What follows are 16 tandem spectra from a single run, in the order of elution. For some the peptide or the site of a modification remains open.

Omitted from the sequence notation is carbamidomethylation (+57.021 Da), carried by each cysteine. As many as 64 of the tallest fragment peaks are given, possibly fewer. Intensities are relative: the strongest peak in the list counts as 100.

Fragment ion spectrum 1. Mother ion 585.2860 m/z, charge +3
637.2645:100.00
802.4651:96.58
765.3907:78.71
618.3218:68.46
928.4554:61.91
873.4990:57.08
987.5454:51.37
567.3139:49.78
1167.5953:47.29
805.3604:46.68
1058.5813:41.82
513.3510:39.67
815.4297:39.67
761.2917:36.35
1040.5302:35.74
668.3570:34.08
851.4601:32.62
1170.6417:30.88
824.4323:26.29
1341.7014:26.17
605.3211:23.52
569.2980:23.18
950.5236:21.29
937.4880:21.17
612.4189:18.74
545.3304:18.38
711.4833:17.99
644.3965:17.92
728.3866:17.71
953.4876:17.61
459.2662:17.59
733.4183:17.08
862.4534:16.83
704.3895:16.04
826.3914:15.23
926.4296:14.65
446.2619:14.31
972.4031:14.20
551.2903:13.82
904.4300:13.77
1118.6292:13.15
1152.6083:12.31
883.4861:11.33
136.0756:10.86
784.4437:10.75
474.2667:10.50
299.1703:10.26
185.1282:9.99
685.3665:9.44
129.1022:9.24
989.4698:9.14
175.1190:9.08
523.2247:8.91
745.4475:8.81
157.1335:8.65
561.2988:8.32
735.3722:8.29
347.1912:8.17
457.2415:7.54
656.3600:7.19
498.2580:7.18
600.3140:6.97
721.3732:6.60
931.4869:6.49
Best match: KQPAGSPCYFGSPTTR - 0.90
Mods: only the fixed ones; Calculated mass: 1752.8254 Da; Error: +6.2 ppm; Explained intensity: 20%
Peak annotations:
| m/z | ion |
|---|---|
| 175.1190 | y1 |
| 474.2667 | y4 |
| 561.2988 | y5 |
| 618.3218 | y6 |
| 765.3907 | y7 |
| 928.4554 | y8 |
| 569.2980 | b6 |
| 826.3914 | b8 |
| 457.2415 | y4-NH3 |
| 600.3140 | y6-H2O |
| 551.2903 | b6-H2O |
| 136.0756 | imm. Y |

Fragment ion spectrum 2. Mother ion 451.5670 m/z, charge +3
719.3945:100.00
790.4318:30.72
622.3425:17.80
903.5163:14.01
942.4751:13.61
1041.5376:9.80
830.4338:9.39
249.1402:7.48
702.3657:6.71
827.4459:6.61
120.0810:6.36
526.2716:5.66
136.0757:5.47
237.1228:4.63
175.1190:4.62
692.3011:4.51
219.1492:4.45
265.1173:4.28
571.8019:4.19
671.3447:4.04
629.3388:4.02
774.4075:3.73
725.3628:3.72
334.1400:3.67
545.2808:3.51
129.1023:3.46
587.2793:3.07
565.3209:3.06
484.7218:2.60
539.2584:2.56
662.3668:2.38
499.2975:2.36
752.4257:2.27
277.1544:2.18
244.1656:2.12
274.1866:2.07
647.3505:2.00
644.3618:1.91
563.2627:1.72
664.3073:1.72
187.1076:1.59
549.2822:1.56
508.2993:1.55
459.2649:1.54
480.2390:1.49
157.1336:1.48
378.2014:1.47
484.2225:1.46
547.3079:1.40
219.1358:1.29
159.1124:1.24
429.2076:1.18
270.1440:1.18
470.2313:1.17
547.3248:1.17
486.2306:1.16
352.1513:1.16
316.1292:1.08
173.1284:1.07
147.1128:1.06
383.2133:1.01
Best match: [-17.0265]-QVTVDRPDVQGR - 0.90
Mods: cyclisation to pyroglutamate on the N-terminus; Calculated mass: 1351.6844 Da; Error: -3.9 ppm; Explained intensity: 13%
Peak annotations:
| m/z | ion |
|---|---|
| 175.1190 | y1 |
| 459.2649 | y4 |
| 671.3447 | y6 |
| 827.4459 | y7 |
| 942.4751 | y8 |
| 1041.5376 | y9 |
| 571.8019 | y10^2+ |
Apparently also in the isolation window: VSTYLAPGGPHVR/3 at m/z 451.91, with b2 187.1076, y2 274.1866, y4 508.2993, y5 565.3209, y6 622.3425, y7 719.3945, y8 790.4318, y9 903.5163

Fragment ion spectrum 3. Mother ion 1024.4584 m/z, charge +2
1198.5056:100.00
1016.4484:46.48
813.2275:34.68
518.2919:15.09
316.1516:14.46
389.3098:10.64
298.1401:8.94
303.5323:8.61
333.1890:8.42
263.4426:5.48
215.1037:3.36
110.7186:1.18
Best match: DVTLNGSVSQM[+15.9949]YQEM[+15.9949]ASR - 0.60
Peak annotations:
| m/z | ion |
|---|---|
| 333.1890 | y3 |
| 215.1037 | b2 |
| 316.1516 | b3 |
| 298.1401 | b3-H2O |

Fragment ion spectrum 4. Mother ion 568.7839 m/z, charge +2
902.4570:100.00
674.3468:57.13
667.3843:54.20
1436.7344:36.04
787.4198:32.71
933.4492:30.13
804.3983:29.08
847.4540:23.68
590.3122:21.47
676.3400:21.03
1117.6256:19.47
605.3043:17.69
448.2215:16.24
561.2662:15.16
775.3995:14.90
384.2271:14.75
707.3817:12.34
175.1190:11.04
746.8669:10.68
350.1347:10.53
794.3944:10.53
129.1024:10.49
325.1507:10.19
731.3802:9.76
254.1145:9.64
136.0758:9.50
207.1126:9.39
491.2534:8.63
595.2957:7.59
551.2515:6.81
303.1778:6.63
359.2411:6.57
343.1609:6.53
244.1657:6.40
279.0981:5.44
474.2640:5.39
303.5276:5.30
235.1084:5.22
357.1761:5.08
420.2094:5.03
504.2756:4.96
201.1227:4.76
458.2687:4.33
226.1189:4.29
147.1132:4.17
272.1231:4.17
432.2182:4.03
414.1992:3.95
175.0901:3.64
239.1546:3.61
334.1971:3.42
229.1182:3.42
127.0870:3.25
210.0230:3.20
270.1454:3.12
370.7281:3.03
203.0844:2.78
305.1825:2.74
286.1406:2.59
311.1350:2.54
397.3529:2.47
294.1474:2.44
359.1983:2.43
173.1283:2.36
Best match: AYDILEEQR - 0.99
Mods: none; Calculated mass: 1135.5510 Da; Error: +2.0 ppm; Explained intensity: 29%
Peak annotations:
| m/z | ion |
|---|---|
| 175.1190 | y1 |
| 303.1778 | y2 |
| 432.2182 | y3 |
| 561.2662 | y4 |
| 674.3468 | y5 |
| 902.4570 | y7 |
| 235.1084 | b2 |
| 350.1347 | b3 |
| 207.1126 | a2 |
| 136.0758 | imm. Y |

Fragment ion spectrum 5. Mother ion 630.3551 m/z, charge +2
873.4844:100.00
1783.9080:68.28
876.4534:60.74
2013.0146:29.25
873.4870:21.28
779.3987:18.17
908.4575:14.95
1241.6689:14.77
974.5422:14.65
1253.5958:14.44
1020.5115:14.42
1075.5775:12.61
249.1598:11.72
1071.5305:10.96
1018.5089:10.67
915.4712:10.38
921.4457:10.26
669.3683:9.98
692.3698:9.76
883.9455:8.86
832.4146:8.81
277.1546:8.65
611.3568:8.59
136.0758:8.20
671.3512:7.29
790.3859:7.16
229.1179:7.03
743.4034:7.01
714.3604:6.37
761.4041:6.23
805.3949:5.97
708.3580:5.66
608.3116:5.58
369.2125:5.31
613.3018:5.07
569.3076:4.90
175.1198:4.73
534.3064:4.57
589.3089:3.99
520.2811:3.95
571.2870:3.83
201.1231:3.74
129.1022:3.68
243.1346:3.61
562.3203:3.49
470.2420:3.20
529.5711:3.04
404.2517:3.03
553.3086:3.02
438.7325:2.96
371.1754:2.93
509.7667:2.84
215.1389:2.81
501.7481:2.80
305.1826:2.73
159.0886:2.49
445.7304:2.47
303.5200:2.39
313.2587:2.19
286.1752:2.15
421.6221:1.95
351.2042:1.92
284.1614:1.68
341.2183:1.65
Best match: LATTPCIVVTGK - 0.90
Mods: only the fixed ones; Calculated mass: 1258.6955 Da; Error: +0.1 ppm; Explained intensity: 10%
Peak annotations:
| m/z | ion |
|---|---|
| 305.1826 | y3 |
| 404.2517 | y4 |
| 873.4870 | y8 |
| 974.5422 | y9 |
| 1075.5775 | y10 |
| 286.1752 | b3 |
| 129.1022 | y1-H2O |
| 369.2125 | b4-H2O |

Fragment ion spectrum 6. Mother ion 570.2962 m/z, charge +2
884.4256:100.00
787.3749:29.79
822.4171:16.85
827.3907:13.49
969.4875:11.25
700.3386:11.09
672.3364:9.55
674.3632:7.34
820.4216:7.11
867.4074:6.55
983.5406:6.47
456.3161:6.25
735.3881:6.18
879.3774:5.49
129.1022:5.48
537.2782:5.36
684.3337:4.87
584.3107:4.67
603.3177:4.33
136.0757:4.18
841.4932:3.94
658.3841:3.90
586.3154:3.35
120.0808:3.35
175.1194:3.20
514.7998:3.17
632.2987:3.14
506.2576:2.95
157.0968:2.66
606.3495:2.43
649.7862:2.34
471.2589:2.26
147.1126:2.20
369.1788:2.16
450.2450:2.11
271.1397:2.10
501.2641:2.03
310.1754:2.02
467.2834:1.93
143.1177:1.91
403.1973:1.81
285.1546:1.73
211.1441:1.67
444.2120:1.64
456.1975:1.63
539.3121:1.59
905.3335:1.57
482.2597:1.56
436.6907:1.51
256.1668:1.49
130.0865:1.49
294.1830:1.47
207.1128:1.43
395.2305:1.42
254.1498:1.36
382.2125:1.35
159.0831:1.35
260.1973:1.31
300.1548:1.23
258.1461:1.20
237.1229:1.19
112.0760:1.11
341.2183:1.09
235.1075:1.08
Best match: GVVPSYSFQR - 0.99
Mods: none; Calculated mass: 1138.5771 Da; Error: +0.6 ppm; Explained intensity: 54%
Peak annotations:
| m/z | ion |
|---|---|
| 175.1194 | y1 |
| 450.2450 | y3 |
| 537.2782 | y4 |
| 700.3386 | y5 |
| 787.3749 | y6 |
| 884.4256 | y7 |
| 157.0968 | b2 |
| 256.1668 | b3 |
| 603.3177 | b6 |
| 867.4074 | y7-NH3 |
| 672.3364 | b7-H2O |
| 129.1022 | a2 |
| 207.1128 | internal SF-CO |
| 235.1075 | internal SF |
| 120.0808 | imm. F |
| 136.0757 | imm. Y |

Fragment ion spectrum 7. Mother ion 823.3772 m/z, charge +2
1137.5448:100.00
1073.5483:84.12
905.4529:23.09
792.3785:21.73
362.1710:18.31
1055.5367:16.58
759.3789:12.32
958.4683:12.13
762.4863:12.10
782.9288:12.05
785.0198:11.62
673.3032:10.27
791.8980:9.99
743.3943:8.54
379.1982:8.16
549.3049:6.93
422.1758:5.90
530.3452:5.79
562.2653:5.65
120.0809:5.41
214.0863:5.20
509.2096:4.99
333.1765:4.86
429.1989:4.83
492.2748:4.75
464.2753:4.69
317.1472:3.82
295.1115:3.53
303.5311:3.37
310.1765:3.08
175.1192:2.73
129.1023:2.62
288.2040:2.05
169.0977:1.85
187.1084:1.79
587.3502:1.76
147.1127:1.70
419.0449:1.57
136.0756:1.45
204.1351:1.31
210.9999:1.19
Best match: DVFM[+15.9949]PALSSTM[+15.9949]TEGK - 0.90
Mods: oxidation on M4 and oxidation on M11; Calculated mass: 1644.7375 Da; Error: +1.4 ppm; Explained intensity: 59%
Peak annotations:
| m/z | ion |
|---|---|
| 147.1127 | y1 |
| 204.1351 | y2 |
| 333.1765 | y3 |
| 1137.5448 | y11 |
| 362.1710 | b3 |
| 509.2096 | b4 |
| 129.1023 | y1-H2O |
| 792.3785 | y8-CH4SO |
| 905.4529 | y9-CH4SO |
| 1073.5483 | y11-CH4SO |
| 187.1084 | a2 |
| 120.0809 | imm. F |

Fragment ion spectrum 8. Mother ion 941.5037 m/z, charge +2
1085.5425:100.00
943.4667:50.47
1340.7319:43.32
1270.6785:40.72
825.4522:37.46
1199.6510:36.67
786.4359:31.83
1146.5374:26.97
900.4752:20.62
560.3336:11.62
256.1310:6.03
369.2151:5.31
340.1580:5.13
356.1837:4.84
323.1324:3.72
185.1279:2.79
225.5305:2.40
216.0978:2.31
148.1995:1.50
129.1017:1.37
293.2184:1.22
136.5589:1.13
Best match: LAANTAAALGGANPEQTLAK - 0.90
Mods: none; Calculated mass: 1880.9956 Da; Error: -1.5 ppm; Explained intensity: 50%
Peak annotations:
| m/z | ion |
|---|---|
| 560.3336 | y5 |
| 786.4359 | y7 |
| 900.4752 | y8 |
| 1085.5425 | y11 |
| 1340.7319 | y14 |
| 185.1279 | b2 |
| 129.1017 | y1-H2O |
| 216.0978 | internal NT |
| 340.1580 | internal GANP |

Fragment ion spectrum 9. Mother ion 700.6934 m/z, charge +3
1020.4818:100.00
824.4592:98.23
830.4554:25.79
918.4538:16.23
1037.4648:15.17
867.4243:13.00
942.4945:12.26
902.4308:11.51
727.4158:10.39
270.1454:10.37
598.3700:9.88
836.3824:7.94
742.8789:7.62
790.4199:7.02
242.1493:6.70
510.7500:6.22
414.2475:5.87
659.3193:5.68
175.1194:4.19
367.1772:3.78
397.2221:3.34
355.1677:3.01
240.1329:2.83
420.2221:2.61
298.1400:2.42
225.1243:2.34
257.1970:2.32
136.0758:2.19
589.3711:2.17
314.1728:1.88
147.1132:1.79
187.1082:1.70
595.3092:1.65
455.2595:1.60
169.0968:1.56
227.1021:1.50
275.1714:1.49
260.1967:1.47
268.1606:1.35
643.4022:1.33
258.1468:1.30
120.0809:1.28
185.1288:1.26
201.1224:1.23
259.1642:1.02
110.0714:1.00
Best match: VSASVATHM[+15.9949]QELPDLTGSIK - 0.90
Mods: oxidation on M9; Calculated mass: 2099.0569 Da; Error: +0.7 ppm; Explained intensity: 11%
Peak annotations:
| m/z | ion |
|---|---|
| 147.1132 | y1 |
| 260.1967 | y2 |
| 830.4554 | y8 |
| 742.8789 | y13^2+ |
| 187.1082 | b2 |
| 258.1468 | b3 |
| 169.0968 | b2-H2O |
| 240.1329 | b3-H2O |
| 110.0714 | imm. H |
Apparently also in the isolation window: LQEEKFDM[+15.9949]LQPEAIPAAR/3 at m/z 701.36, with y1 175.1194, b2 242.1493, y4 414.2475, y6 598.3700, y7 727.4158, y8 824.4592, b8 1037.4648

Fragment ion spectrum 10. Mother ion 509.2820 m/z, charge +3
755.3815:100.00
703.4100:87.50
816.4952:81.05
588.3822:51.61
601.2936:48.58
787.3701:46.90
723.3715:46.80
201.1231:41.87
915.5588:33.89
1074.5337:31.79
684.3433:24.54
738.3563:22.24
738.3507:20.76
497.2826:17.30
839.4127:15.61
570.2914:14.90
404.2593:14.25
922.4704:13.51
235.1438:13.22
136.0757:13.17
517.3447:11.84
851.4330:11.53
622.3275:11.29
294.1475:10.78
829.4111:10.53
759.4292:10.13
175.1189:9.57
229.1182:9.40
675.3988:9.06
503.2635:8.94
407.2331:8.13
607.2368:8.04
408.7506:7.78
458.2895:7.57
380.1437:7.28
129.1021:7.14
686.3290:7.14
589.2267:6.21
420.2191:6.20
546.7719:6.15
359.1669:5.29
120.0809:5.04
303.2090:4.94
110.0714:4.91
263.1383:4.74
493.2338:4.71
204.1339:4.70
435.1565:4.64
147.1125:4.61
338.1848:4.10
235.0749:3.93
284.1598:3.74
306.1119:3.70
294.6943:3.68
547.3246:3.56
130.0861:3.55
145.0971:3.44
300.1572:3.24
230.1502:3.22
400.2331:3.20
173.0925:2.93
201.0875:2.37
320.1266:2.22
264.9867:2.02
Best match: RSDIEHLATSLVGK - 0.90
Mods: none; Calculated mass: 1524.8260 Da; Error: -1.2 ppm; Explained intensity: 15%
Peak annotations:
| m/z | ion |
|---|---|
| 147.1125 | y1 |
| 204.1339 | y2 |
| 675.3988 | y7 |
| 359.1669 | b3 |
| 601.2936 | b5 |
| 738.3507 | b6 |
| 851.4330 | b7 |
| 922.4704 | b8 |
| 129.1021 | y1-H2O |
| 130.0861 | y1-NH3 |
| 503.2635 | b9-H2O^2+ |
| 546.7719 | b10-H2O^2+ |
| 110.0714 | imm. H |
Apparently also in the isolation window: ATM[+15.9949]SAEVLDALTKR/3 at m/z 507.94, with b2 173.0925, y1 175.1189, b3 320.1266, y3 404.2593, y4 517.3447, y5 588.3822, b6 607.2368, y6 703.4100, y7 816.4952, y8 915.5588

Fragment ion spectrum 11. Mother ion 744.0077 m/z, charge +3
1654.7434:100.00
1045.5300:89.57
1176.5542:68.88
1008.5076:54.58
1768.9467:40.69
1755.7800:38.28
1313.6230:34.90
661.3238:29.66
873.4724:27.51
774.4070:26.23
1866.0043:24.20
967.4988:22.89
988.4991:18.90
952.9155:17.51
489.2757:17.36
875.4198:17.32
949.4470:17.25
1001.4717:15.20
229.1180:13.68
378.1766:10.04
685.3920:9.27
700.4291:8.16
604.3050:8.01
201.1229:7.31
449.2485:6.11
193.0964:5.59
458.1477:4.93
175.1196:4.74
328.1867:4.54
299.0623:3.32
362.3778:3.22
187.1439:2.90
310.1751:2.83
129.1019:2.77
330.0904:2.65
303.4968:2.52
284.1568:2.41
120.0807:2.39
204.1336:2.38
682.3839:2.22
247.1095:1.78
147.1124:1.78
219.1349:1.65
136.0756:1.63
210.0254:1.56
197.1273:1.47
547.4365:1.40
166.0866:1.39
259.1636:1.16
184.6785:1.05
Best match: VEVM[+15.9949]TPEDHMGDVIGDLNSR - 0.99
Mods: oxidation on M4; Calculated mass: 2229.0042 Da; Error: -1.3 ppm; Explained intensity: 65%
Peak annotations:
| m/z | ion |
|---|---|
| 175.1196 | y1 |
| 489.2757 | y4 |
| 604.3050 | y5 |
| 661.3238 | y6 |
| 774.4070 | y7 |
| 873.4724 | y8 |
| 988.4991 | y9 |
| 1045.5300 | y10 |
| 1176.5542 | y11 |
| 1313.6230 | y12 |
| 1654.7434 | y15 |
| 1755.7800 | y16 |
| 1001.4717 | y18^2+ |
| 229.1180 | b2 |
| 328.1867 | b3 |
| 310.1751 | b3-H2O |
| 201.1229 | a2 |
| 247.1095 | internal VM[+15.9949] |

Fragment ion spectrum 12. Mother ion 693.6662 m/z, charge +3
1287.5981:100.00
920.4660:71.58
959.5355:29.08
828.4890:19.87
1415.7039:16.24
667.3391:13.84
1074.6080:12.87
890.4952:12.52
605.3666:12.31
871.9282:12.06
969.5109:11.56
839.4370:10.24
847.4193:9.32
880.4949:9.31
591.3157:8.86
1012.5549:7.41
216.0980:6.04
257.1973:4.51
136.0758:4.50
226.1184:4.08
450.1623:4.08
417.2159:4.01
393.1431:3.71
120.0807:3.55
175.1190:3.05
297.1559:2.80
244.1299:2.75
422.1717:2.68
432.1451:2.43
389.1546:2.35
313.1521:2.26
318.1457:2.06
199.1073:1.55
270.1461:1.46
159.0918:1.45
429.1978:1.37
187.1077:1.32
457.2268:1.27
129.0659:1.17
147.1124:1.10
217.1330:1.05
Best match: TNFVSDKPSSWYSELYR - 0.90
Mods: none; Calculated mass: 2077.9745 Da; Error: +1.1 ppm; Explained intensity: 35%
Peak annotations:
| m/z | ion |
|---|---|
| 175.1190 | y1 |
| 667.3391 | y5 |
| 1287.5981 | y10 |
| 1415.7039 | y11 |
| 216.0980 | b2 |
| 120.0807 | imm. F |
| 136.0758 | imm. Y |
| 159.0918 | imm. W |

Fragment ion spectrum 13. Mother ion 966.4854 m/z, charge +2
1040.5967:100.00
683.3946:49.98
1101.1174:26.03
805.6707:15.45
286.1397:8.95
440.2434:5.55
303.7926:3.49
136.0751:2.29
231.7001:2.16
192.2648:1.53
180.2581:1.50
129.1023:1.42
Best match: DVAYADQEPLFPWRPK - 0.60
Peak annotations:
| m/z | ion |
|---|---|
| 683.3946 | y5 |
| 1040.5967 | y8 |
| 286.1397 | b3 |
| 129.1023 | y1-H2O |
| 440.2434 | internal PWR |
| 136.0751 | imm. Y |

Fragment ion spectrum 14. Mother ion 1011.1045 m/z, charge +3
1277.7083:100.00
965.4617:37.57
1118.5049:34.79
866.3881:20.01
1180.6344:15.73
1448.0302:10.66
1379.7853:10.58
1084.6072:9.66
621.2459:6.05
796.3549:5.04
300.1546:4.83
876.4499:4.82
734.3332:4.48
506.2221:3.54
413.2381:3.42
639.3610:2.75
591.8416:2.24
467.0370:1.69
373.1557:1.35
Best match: DVWWHAAVPM[+15.9949]QSAECEPTWLDSEDR - 0.90
Mods: oxidation on M10; Calculated mass: 3030.2913 Da; Error: +0.1 ppm; Explained intensity: 39%
Peak annotations:
| m/z | ion |
|---|---|
| 506.2221 | y4 |
| 621.2459 | y5 |
| 734.3332 | y6 |
| 1118.5049 | y9 |
| 866.3881 | b7 |
| 965.4617 | b8 |
| 373.1557 | internal PM[+15.9949]Q |

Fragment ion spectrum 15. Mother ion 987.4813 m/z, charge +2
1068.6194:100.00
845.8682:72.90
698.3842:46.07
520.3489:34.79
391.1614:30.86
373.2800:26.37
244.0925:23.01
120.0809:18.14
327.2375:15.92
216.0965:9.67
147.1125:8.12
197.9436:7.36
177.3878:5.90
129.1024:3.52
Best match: NEFENNSASSQVFFLLK - 0.90
Mods: none; Calculated mass: 1972.9531 Da; Error: -2.5 ppm; Explained intensity: 38%
Peak annotations:
| m/z | ion |
|---|---|
| 147.1125 | y1 |
| 373.2800 | y3 |
| 520.3489 | y4 |
| 244.0925 | b2 |
| 391.1614 | b3 |
| 129.1024 | y1-H2O |
| 216.0965 | a2 |
| 120.0809 | imm. F |

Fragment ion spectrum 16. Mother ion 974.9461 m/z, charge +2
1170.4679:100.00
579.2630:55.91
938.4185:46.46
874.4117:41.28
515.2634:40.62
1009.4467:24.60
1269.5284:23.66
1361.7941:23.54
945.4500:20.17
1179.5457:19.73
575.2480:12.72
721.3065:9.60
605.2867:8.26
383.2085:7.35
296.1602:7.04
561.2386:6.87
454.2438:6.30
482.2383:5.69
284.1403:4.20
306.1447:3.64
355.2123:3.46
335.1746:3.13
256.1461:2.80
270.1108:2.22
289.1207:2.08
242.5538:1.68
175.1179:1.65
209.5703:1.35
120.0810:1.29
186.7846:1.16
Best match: TGETGFLSFAPFDPM[+15.9949]GMK - 0.55
Peak annotations:
| m/z | ion |
|---|---|
| 335.1746 | y3 |
| 579.2630 | y5 |
| 938.4185 | y8 |
| 1009.4467 | y9 |
| 515.2634 | y5-CH4SO |
| 874.4117 | y8-CH4SO |
| 945.4500 | y9-CH4SO |
| 1179.5457 | y11-CH4SO |
| 270.1108 | b3-H2O |
| 575.2480 | b6-H2O |
| 306.1447 | internal TGF |
| 120.0810 | imm. F |

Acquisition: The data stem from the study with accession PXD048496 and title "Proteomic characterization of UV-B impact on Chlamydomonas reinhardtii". This one is from Chlamydomonas reinhardtii. Sample conditions: material: cells, membrane-enriched pellet; treatment: UV-B; time: 16 h; medium: High Salt Medium. Peptides were produced with trypsin as the protease. Instrument: Q Exactive HF.